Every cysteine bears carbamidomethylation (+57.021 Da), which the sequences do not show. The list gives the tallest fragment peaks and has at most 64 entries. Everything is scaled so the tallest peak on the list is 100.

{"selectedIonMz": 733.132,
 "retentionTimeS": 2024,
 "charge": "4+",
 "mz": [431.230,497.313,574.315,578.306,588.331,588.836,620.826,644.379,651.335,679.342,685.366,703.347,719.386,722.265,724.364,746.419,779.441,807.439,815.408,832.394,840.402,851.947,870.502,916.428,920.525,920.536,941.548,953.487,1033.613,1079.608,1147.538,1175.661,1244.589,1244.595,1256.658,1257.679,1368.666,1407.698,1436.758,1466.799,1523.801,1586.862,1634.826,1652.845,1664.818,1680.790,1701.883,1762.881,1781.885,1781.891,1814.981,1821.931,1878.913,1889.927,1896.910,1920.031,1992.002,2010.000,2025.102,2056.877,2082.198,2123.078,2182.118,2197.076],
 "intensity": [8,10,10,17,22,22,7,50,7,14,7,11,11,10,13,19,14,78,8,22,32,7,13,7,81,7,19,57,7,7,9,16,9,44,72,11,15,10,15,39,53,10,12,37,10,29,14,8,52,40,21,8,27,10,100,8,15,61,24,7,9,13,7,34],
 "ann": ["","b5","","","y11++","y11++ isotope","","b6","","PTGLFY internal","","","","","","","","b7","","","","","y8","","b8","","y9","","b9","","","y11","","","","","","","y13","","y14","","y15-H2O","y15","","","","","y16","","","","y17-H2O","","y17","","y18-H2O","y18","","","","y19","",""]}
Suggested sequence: KPTGLFYLLDEESNFPHATSHTLLAK
Match confidence: fairly high, 90%
Molecular formula: C135H205N33O40; Monoisotopic mass: 2928.5022 Da; Share of listed intensity explained: 49%; Observed mass: 2928.499 Da

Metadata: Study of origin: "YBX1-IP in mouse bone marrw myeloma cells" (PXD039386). Sample organism: Mus musculus. Proteins interacting with YBX1 were immunoprecipitated from total lysate of mouse bone marrow myeloma cells using a YBX1 antibody and identified by mass spectrometry. Digestion protease: trypsin. Instrument: Q Exactive HF; fragmentation: CID.